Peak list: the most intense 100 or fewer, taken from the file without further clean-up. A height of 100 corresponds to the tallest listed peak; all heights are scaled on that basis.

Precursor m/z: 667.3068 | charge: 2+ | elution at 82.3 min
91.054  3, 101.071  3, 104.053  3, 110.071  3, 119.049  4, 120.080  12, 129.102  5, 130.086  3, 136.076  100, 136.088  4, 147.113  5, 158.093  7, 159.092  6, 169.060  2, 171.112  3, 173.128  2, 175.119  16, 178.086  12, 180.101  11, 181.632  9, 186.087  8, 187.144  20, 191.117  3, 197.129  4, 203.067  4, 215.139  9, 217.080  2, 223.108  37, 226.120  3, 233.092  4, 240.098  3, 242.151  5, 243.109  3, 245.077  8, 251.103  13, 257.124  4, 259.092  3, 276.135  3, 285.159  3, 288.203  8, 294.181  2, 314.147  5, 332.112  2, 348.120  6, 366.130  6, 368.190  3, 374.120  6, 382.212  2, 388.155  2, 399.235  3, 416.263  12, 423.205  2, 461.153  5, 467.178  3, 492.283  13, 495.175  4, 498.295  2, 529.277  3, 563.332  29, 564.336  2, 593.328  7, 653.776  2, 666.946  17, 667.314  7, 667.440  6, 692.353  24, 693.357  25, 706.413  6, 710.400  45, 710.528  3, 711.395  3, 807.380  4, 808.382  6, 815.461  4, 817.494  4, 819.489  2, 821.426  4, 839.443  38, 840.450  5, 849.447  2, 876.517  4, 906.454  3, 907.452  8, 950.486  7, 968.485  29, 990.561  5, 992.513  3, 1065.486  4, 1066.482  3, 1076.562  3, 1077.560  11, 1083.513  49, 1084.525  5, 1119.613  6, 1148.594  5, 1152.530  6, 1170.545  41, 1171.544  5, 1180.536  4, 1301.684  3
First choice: YSDEEFFQIR (99%)
PTMs: none
Monoisotopic mass: 1332.5986 Da
Precursor mass error: +0.3 ppm
Explained intensity: 60%
Backbone bonds with an ion: 9 of 9
Measured neutral mass: 1332.599 Da
Order not shown by the fragments: none
Annotated peaks: 136.076 is Y immonium, 1083.513 is y8, 710.400 is y5, 1170.545 is y9, 839.443 is y6, 223.108 is a2, 563.332 is y4, 968.485 is y7, 175.119 is y1, 251.103 is b2, 416.263 is y3, 120.080 is F immonium, 245.077 is internal-DE, 288.203 is y2, 158.093 is y1-NH3, 1152.530 is y9-H2O, 348.120 is b3-H2O, 366.130 is b3, 374.120 is internal-DEE, 1171.544 is y9 isotope, 1084.525 is y8 isotope, 840.450 is y6 isotope, 461.153 is internal-SDEE, 242.151 is internal-QI, 495.175 is b4, 233.092 is b2-H2O, 821.426 is y6-H2O, 203.067 is internal-SD, 276.135 is internal-FQ, 467.178 is a4, 399.235 is y3-NH3, 259.092 is internal-EE, 101.071 is Q immonium, 423.205 is internal-FFQ, 332.112 is internal-SDE, 564.336 is y4 isotope, 217.080 is internal-DE-CO
Probably co-isolated: NAAGLVDPAYWR (2+), giving 186.087 is b2, 257.124 is b3, 314.147 is b4, 692.353 is y5, 807.380 is y6, 906.454 is y7

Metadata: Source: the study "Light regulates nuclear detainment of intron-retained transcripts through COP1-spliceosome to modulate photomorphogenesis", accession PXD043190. Organism(s): Arabidopsis thaliana. Sample conditions: genotype: DCS3 overexpression (HA tag); treatment: immunoprecipitation bait DCS3 (HA tag). Peptides were produced with trypsin as the protease. Acquisition: HCD on Orbitrap Fusion.